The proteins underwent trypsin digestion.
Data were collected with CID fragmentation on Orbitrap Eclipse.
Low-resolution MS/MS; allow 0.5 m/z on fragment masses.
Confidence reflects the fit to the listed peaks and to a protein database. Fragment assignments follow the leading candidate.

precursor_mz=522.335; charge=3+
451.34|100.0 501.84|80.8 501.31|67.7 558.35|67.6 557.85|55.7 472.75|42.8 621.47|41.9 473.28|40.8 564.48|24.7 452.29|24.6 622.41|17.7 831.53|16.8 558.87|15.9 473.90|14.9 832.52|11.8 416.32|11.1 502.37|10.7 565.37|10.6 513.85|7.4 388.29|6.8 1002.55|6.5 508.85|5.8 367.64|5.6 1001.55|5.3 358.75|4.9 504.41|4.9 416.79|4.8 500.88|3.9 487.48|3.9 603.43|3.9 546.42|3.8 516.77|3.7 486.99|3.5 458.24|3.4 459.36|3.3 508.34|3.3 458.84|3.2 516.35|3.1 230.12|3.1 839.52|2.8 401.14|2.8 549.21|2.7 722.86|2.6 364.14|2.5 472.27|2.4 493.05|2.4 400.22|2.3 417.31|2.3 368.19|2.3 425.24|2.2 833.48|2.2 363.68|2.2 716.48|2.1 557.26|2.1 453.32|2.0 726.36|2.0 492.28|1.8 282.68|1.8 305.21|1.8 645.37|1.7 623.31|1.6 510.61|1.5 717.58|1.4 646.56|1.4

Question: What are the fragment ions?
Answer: b5(2+) or y5-H2O(2+) = 416.32, y5(2+) = 425.24, y1 = 451.34, y1 iso1 = 452.29, b6(2+) = 472.75, b7(2+) = 501.31, b8(2+) = 557.85, y2 = 564.48, y2 iso1 = 565.37, y3-H2O = 603.43, y3 = 621.47, y3 iso1 = 622.41, b4 = 716.48, b5 = 831.53, b7 = 1001.55

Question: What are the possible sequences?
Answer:
* [+304.2071]-IQVADIGLK[+304.2071] (99%)

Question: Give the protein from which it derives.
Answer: assimilatory sulfite reductase (ferredoxin) (J4032_10965, A0ABY3WN98), residues 480 to 488 (not unique: other genes encoding it, 1).

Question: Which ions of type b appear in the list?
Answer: b4, b5, b6, b7 and b8.